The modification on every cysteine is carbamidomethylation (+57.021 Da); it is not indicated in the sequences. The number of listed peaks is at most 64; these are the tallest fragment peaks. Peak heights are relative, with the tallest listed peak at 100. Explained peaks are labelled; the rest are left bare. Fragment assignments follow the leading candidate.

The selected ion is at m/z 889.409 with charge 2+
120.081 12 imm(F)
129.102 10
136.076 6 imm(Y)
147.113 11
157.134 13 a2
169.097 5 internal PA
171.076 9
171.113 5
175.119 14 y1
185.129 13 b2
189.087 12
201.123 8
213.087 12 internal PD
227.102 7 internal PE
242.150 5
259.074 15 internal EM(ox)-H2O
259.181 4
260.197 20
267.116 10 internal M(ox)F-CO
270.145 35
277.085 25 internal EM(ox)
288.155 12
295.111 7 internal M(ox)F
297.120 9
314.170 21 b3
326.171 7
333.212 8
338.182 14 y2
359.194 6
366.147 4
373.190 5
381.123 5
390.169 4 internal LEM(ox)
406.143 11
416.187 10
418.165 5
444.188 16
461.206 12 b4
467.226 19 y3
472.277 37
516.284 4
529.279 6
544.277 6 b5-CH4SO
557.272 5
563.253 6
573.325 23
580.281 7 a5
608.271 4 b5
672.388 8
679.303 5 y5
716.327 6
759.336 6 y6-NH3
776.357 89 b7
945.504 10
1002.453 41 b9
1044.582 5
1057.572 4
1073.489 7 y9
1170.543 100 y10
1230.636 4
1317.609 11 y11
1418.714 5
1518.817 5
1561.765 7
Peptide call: ALEM(ox)FPAPEPPDEYR (prob. 0.99)
Modified residues: oxidation on M4; Chemical formula: C80H116N18O26S; Matched intensity: 58%; Backbone bonds with an ion: 11 of 14; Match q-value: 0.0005

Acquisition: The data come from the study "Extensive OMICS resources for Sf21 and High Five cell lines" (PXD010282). Species listed for the study: Spodoptera frugiperda and Trichoplusia ni. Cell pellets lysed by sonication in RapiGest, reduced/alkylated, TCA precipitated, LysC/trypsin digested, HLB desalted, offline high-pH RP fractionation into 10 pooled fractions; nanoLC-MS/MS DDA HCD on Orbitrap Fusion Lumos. The sample: strain: Sf21; material: cells; extract: tryptic peptides, high pH reversed-phase prefractionated; method: MaxQuant Andromeda peak list, HCD FTMS. Digestion protease: trypsin. Fragments with a clear isotope pattern were recalculated as singly charged ions.